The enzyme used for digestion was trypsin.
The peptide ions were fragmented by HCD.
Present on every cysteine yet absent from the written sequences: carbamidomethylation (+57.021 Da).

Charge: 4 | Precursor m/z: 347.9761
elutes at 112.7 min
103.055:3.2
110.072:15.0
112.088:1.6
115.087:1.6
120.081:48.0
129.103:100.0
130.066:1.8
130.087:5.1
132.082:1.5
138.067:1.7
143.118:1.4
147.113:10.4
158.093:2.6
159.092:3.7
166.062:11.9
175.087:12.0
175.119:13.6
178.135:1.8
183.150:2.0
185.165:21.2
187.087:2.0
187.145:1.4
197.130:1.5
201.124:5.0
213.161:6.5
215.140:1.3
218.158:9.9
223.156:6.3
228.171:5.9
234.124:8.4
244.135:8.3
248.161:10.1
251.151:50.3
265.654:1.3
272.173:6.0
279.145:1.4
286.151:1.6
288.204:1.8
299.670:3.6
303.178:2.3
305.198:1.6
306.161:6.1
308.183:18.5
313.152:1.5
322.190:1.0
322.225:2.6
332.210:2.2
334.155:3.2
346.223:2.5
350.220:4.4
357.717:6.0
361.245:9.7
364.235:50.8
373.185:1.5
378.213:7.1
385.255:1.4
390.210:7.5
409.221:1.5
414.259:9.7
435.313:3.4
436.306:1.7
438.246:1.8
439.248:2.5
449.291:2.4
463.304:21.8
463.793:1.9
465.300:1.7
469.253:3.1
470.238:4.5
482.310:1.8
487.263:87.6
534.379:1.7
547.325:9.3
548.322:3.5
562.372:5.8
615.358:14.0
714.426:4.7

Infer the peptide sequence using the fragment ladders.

The precursor m/z of 347.9761 at charge 4+ translates to a neutral mass of 1387.875 Da.

y fragments, read from the C-terminus, starting with one water and one proton (19.018):
y1 175.119: +156.101 = R
y 303.178: +128.059 = possibly Q, or A + G
y 390.210: +87.032 = S
y 487.263: +97.053 = P
y 615.358: +128.095 = K
y 714.426: +99.068 = V
From the final y ion to the full peptide (MH+): 674.46 = residues not identified by this step

b ions, from the N-terminus, starting at a proton (1.007):
b2 251.151: +250.144 = possibly H + L/I
b3 364.235: +113.084 = L/I
b4 463.304: +99.069 = V
b5 562.372: +99.068 = V

The complement of y 714.426 lies 113.09 from b 562.372: L/I

Sequence with mass gaps: <250.144>LVVLVKPS<128.059>R. L stands for leucine or isoleucine, which have the same mass.

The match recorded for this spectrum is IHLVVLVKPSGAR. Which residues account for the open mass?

250.144 = IH (calculated 250.143)
128.059 = GA (calculated 128.059)
Calculated mass 1387.866 Da; observed 1387.875 Da.

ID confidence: 99%
Annotation: y5+ at 487.263, b3+ at 364.235, b2+ at 251.151, b4+ at 463.304, internal LV-CO at 185.165, y6++ at 308.183, immonium H at 110.072, y6+ at 615.358, y1+ at 175.119, y8++ at 414.259, y5++ at 244.135, y4+ at 390.210, internal LV at 213.161, a2+ at 223.156, y7++ at 357.717, internal VK at 228.171, b5+ at 562.372, y7+ at 714.426, y5-NH3+ at 470.238, internal HLV at 350.220, y6-NH3++ at 299.670, y5-H2O+ at 469.253, y1-NH3+ at 158.093, b3-H2O+ at 346.223, internal HLVV at 449.291, y3+ at 303.178, y9++ at 463.793, a5+ at 534.379, immonium R-NH3 at 112.088, y3-NH3+ at 286.151, y4-NH3+ at 373.185, internal PSGA at 313.152